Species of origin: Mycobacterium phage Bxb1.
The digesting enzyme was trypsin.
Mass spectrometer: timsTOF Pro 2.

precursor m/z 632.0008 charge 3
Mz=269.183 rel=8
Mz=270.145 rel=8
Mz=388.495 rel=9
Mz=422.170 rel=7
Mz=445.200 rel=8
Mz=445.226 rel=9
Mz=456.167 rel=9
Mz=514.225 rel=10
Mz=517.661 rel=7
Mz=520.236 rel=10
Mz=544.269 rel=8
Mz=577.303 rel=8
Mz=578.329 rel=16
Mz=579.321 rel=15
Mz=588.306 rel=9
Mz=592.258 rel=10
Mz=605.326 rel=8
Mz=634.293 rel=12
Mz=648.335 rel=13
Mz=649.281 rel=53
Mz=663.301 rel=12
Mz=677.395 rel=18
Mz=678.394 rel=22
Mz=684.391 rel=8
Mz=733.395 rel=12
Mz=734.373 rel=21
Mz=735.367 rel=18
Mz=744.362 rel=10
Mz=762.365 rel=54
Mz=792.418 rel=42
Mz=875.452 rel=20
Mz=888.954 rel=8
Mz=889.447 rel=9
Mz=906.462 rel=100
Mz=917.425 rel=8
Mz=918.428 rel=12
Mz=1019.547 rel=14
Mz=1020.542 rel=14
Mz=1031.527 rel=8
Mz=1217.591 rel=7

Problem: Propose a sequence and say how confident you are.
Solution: {"VEAEYGLLINDVNAFVK": "near certain"}

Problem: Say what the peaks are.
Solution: 906.46 y8, 762.37 b7, 649.28 b6, 792.42 y7, 734.37 a7, 875.45 b8, 677.40 y6, 578.33 y5, 1019.55 y9, 1020.54 y9+i, 733.40 y13^2, 744.36 b7-H2O, 592.26 b5, 889.45 y8-NH3, 445.23 y8-NH3^2, 888.95 y16-H2O^2, 1217.59 b11